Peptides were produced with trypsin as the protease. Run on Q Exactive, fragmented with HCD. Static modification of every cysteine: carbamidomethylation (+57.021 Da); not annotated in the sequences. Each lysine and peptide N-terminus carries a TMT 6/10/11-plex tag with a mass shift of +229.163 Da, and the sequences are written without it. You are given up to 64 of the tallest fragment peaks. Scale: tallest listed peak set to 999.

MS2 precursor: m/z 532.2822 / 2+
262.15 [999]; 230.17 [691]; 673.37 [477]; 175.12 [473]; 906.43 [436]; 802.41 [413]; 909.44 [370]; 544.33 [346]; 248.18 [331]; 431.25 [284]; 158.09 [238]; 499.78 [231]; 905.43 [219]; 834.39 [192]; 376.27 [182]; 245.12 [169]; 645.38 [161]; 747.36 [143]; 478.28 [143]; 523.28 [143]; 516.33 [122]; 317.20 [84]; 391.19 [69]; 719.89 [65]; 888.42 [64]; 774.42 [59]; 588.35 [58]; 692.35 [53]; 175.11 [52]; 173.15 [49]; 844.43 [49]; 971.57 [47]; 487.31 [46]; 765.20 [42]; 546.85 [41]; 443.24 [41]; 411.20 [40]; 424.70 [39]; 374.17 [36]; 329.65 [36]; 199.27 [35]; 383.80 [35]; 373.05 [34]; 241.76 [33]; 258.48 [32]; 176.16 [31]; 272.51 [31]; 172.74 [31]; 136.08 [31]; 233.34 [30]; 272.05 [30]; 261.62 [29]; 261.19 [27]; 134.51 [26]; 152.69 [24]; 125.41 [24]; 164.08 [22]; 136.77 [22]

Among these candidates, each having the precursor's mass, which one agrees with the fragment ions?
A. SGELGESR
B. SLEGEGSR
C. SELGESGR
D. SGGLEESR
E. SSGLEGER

D, which is SGGLEESR. Per candidate, the matched b and y ions number 7 for A, 5 for B, 3 for C, 9 for D and 3 for E.

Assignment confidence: 98%
Peak identities: {"y2": 262.15, "intact tag": 230.17, "b5": 673.37, "y1": 175.12, "b6": 802.41, "b4": 544.33, "b3": 431.25, "y1-NH3": 158.09, "y2-NH3": 245.12, "a5": 645.38, "y7": 747.36, "parent-H2O²⁺": 523.28, "a4": 516.33, "b1": 317.20, "y3": 391.19, "a6": 774.42, "y3-NH3": 374.17}